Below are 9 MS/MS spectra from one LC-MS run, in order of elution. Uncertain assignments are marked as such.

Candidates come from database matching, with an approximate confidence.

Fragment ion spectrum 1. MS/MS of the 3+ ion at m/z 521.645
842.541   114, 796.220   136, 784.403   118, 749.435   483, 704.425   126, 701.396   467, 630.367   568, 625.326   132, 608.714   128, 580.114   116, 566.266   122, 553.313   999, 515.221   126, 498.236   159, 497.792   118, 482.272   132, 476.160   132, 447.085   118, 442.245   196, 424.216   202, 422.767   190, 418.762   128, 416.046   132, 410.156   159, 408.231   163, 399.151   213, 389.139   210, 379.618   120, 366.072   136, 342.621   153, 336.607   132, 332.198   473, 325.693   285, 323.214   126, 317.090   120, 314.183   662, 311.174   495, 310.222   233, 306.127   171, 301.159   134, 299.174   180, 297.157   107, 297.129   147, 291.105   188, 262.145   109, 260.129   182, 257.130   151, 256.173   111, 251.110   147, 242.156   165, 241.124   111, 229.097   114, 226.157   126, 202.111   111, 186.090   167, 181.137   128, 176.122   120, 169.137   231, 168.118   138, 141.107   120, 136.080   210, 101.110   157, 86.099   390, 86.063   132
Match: KNPAAAPVLAGLQQGK
Reliability: 90%
Molecular formula: C69H119N21O20
Fragment annotation:
- immonium L/I, 86.099
- a1, 101.110
- internal LAG, 242.156
- internal GLQ, 299.174
- internal PAAA, 311.174
- y3-18, 314.183
- b7^2+, 325.693
- y3, 332.198
- internal PAAAP, 408.231
- b9-18^2+, 422.767
- y4-18, 442.245
- b5, 482.272
- b6, 553.313
- y6, 630.367
- y7, 701.396
- b8, 749.435

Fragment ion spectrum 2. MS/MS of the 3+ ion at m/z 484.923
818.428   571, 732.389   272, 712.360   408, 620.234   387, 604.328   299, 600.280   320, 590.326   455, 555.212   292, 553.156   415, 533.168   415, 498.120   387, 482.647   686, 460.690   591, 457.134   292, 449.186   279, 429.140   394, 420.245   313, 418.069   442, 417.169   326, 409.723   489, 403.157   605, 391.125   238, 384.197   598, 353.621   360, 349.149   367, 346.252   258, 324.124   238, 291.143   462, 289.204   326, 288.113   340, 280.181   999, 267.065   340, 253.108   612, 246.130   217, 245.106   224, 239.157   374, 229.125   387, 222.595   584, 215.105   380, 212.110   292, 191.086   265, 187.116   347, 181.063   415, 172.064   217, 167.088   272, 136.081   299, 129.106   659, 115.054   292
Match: NPIYFDVEEAKK
Reliability: 90%
Molecular formula: C67H101N15O21
Fragment annotation:
- y1-18, 129.106
- b2, 212.110
- y3, 346.252
- y7^2+, 409.723
- y5, 604.328
- y7, 818.428

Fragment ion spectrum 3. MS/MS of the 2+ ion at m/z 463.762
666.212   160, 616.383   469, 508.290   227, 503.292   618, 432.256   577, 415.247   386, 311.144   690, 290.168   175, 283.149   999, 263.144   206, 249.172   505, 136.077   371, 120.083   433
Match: FYIAGSLR
Reliability: 90%
Molecular formula: C44H67N11O11
Fragment annotation:
- immonium F, 120.083
- immonium Y, 136.077
- a2, 283.149
- b2, 311.144
- y4, 432.256
- y5, 503.292
- y6, 616.383

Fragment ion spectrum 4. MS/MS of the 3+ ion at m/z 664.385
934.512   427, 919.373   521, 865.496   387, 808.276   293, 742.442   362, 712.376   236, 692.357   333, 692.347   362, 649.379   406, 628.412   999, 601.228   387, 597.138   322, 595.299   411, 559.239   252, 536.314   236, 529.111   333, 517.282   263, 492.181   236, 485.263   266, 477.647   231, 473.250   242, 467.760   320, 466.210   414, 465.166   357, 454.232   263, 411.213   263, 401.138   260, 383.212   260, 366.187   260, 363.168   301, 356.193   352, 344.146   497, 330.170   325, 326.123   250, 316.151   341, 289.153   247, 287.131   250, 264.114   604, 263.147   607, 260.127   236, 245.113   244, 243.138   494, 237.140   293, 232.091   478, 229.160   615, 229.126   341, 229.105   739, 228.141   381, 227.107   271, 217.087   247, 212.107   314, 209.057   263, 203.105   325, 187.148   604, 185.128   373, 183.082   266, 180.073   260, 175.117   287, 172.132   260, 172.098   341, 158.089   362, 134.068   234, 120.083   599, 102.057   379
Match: VHELGLLDGITTNPSIIAK
Reliability: 90%
Molecular formula: C89H151N23O28
Fragment annotation:
- immonium E, 102.057
- b2, 237.140
- b3, 366.187
- b9^2+, 467.760
- y6, 628.412
- b6, 649.379
- y7, 742.442
- b9, 934.512

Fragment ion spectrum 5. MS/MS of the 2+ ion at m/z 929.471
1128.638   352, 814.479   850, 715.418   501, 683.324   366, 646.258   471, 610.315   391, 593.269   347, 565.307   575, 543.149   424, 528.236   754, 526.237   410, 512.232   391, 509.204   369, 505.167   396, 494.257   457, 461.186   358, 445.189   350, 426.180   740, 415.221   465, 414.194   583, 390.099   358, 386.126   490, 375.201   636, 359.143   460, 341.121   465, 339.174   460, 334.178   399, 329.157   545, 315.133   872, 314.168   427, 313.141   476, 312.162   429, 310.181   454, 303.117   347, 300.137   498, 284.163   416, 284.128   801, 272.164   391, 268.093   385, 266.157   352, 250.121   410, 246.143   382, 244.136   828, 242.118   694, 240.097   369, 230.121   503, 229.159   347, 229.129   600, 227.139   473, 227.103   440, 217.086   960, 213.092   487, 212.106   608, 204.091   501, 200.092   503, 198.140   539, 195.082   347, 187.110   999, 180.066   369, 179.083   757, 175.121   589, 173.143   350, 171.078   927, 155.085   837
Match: (pyro)-QSIDTDSSQVVVQIAER
Reliability: 90%
Molecular formula: C77H128N22O31
Fragment annotation:
- a2, 171.078
- y1, 175.121
- a3, 284.163
- b3, 312.162
- y3, 375.201
- b5, 528.236
- y6, 715.418
- y7, 814.479
- y10, 1128.638

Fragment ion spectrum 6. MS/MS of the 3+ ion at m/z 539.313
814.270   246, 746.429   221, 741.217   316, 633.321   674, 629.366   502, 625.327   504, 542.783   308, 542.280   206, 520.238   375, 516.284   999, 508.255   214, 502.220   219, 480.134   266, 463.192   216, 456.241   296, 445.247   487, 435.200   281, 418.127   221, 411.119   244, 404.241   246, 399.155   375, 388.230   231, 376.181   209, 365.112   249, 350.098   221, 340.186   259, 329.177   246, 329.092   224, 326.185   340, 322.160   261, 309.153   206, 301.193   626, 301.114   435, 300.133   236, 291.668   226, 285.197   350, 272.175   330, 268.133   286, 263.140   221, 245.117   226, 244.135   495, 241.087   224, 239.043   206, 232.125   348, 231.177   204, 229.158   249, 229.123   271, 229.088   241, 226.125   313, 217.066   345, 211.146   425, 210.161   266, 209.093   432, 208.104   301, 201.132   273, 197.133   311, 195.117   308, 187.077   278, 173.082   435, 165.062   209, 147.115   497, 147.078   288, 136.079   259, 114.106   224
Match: KEFDILQLLAGSPGK
Reliability: 99%
Molecular formula: C74H122N18O22
Fragment annotation:
- y1, 147.115
- y3, 301.193
- y4, 388.230
- y5, 445.247
- b4-18, 502.220
- y6, 516.284
- b4, 520.238
- y7, 629.366
- b5, 633.321
- b6, 746.429

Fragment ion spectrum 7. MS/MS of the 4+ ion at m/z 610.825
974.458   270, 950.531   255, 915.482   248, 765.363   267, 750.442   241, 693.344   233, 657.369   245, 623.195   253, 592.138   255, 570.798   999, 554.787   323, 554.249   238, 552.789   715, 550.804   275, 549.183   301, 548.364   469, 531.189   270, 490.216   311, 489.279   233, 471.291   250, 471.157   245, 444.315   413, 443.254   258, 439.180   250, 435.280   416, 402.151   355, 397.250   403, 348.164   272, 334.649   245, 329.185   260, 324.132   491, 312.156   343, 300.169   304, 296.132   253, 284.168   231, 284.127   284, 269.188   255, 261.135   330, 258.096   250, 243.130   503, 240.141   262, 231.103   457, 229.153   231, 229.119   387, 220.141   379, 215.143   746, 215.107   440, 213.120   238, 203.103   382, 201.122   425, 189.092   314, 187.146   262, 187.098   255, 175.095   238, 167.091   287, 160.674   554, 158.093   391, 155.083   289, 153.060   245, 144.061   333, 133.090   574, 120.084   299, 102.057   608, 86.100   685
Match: TTIYDEKNDPILSAEMAIFIR
Reliability: 90%
Molecular formula: C109H174N26O35S
Fragment annotation:
- immonium L/I, 86.100
- immonium E, 102.057
- immonium F, 120.084
- y1-17, 158.093
- b2, 203.103
- y3, 435.280
- y4, 548.364
- b12-18^2+, 693.344
- y6, 750.442
- y16-17^2+, 915.482
- y8, 950.531

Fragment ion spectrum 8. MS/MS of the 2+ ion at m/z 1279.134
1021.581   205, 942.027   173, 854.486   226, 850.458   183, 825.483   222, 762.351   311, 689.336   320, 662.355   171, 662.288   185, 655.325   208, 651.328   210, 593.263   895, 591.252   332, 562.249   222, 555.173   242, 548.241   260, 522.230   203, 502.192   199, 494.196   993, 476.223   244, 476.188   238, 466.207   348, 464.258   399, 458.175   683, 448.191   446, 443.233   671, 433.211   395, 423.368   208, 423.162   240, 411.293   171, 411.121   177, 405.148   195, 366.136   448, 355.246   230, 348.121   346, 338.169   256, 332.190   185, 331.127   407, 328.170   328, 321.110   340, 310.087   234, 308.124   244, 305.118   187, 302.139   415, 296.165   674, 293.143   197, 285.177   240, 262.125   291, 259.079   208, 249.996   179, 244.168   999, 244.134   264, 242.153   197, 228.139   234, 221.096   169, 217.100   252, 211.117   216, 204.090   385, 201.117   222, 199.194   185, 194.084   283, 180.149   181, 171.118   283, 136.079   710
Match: AGYSDVPAPPTFPTVIM(ox)FWGYPK
Reliability: 55%
Other possibilities: something unlisted, 45%
Fragment annotation:
- immonium Y, 136.079
- y2, 244.168
- y4, 464.258
- a5, 466.207
- b5-18, 476.188
- b5, 494.196
- b6, 593.263
- y14^2+, 850.458

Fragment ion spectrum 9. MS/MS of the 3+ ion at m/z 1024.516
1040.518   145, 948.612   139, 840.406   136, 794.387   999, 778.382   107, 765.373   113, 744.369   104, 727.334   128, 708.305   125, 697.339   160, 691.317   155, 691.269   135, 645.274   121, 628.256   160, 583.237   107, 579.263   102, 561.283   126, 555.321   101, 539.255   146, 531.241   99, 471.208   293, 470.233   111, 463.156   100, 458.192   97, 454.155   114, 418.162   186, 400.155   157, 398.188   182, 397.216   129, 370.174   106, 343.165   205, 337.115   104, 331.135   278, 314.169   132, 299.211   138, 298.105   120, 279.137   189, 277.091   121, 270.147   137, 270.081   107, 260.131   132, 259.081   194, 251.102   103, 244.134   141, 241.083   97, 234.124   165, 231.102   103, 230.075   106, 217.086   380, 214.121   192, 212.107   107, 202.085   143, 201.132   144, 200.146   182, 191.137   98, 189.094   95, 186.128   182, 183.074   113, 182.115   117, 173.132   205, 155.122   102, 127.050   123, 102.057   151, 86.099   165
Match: TDNSLNVLISSIEM(ox)KEGALFVPHYYSK
Reliability: 90%
Molecular formula: C138H215N33O44S
Fragment annotation:
- immonium L/I, 86.099
- immonium E, 102.057
- a2, 189.094
- b2, 217.086
- b3, 331.135
- y3, 397.216
- internal PHY, 398.188
- b4-18, 400.155
- b4, 418.162
- b5, 531.241
- b6-17, 628.256
- b6, 645.274
- y5, 697.339
- b7-17, 727.334
- b7, 744.369
- y6, 794.387
- b8-17, 840.406
- y8, 1040.518

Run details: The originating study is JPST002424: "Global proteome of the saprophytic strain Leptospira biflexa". The study catalogues the global proteome of the saprophytic spirochete Leptospira biflexa serovar Patoc strain Patoc 1 (Paris). It compares the proteome with that of pathogenic Leptospira interrogans by orthology analysis. The runs are gel sections of SDS-PAGE lanes of L. biflexa protein samples. Leptospira biflexa cell proteins separated by SDS-PAGE; lanes cut into sections, in-gel digested, analysed by LC-MS/MS on a Q Exactive. Conditions of this sample: organism: Leptospira biflexa; strain: serovar Patoc strain Patoc 1 (Paris); fraction: gel section 11. Enzyme: trypsin. Recorded on Q Exactive.